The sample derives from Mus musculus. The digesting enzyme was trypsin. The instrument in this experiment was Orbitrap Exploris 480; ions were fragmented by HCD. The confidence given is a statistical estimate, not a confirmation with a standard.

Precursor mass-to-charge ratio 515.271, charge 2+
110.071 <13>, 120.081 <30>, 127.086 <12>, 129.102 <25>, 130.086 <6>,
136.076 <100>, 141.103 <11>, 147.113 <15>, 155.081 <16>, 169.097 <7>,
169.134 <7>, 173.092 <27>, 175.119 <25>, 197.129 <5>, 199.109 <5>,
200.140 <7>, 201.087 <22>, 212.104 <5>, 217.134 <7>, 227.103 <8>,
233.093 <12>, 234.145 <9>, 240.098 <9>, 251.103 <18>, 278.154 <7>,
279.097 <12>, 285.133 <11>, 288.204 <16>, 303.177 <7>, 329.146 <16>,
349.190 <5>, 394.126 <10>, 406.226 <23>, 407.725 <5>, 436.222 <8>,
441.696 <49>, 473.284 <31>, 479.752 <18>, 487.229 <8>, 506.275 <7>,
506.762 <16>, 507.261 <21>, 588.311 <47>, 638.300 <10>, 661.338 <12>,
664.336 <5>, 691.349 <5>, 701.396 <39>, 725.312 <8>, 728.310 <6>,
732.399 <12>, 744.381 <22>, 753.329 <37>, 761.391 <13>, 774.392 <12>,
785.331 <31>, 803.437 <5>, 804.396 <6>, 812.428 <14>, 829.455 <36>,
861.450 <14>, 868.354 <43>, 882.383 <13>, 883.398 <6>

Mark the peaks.
y1 at 175.119, y2 at 303.177, y4 at 473.284, y5 at 588.311, y6 at 701.396, y7 at 829.455, y8^2 at 479.752, b2 at 201.087, b3 at 329.146, y7-17 at 812.428, y7-18^2 at 406.226, a2 at 173.092, parent-17^2 at 506.762

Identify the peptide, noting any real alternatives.
AEQLDGLQR
Est. probability: 99%
Probably co-isolated: YDDMASAMK (2+, m/z 516.21): y1 at 147.113, y2 at 278.154, b2 at 279.097, y3 at 349.190, b3 at 394.126, y4 at 436.222, y5 at 507.261, y6 at 638.300, y7 at 753.329, y8 at 868.354